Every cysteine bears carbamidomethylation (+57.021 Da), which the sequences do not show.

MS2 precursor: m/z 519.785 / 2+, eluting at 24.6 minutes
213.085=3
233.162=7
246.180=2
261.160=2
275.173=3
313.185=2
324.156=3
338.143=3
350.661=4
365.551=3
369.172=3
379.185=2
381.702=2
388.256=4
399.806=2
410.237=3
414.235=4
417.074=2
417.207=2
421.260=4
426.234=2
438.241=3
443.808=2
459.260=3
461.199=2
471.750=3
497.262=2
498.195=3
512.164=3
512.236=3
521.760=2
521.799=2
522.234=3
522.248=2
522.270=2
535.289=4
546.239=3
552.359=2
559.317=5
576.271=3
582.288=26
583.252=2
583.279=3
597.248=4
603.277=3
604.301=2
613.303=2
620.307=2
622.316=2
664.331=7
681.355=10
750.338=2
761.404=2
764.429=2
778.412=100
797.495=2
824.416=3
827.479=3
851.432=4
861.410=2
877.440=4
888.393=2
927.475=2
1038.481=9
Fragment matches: 233.162 a2; 261.160 b2; 275.173 y2; 438.241 y3; 582.288 y5; 664.331 y6-NH3; 681.355 y6; 778.412 y7
Best candidate: FIPVSGYQK (secure)
Mods: none
Molecular formula: C50H75N11O13
Theoretical neutral mass: 1037.5546 Da
Explained intensity: 50%
Cleavages seen: 5 of 8
Organism: Brucella abortus
Precursor neutral mass: 1037.555 Da
Residues whose order the peaks leave open: F1-I2, S5-G6, Q8-K9

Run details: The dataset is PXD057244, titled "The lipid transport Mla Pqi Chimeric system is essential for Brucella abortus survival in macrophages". Taxon: Brucella abortus. Sample details: material: cell lysate; extract: Strep-tag affinity pull-down of MpcA (MagStrep XT beads). Proteolysis: trypsin. What were the spectra measured on? timsTOF Pro.